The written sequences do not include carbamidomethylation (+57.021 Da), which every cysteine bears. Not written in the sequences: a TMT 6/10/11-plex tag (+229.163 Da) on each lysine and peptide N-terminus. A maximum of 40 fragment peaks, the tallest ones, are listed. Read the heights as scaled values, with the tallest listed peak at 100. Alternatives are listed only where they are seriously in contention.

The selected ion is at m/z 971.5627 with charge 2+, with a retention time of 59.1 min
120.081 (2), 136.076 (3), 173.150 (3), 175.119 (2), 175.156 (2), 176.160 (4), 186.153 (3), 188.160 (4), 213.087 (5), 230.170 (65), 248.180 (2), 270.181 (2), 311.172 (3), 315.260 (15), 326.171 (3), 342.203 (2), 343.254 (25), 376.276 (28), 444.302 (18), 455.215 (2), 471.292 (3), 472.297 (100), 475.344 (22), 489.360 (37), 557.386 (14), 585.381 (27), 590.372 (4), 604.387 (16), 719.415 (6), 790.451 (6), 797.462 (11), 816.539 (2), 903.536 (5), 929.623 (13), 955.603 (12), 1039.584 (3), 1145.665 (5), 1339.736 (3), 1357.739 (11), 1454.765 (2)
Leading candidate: LEIPDLELADDLK
Match probability: 0.99
Modifications: only the fixed ones; Theoretical neutral mass: 1941.1076 Da; Share of listed intensity explained: 81%; Cleavages seen: 10 of 12; Stretches of unproven order: P4-D5, L6-E7
Matched peaks:
376.276  y1
489.360  y2
604.387  y3
719.415  y4
790.451  y5
903.536  y6
1145.665  y8
1357.739  y10
343.254  b1
472.297  b2
585.381  b3
797.462  b5
1039.584  b7
1339.736  y10-H2O
315.260  a1
444.302  a2
557.386  a3
213.087  internal PD
326.171  internal IPD
455.215  internal EIPD
230.170  intact tag

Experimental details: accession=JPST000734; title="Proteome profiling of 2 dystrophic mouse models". The sample was taken from Mus musculus. The sample: strain: C57BL/6 background; material: tibialis anterior muscle; health: mixed: healthy and Duchenne muscular dystrophy models; time: 80 weeks of age; multiplexed genotypes: wild type, mdx, mdx52 (3 mice each); fraction: IEF fraction 08. The digesting enzyme was trypsin. Acquired on Q Exactive with HCD.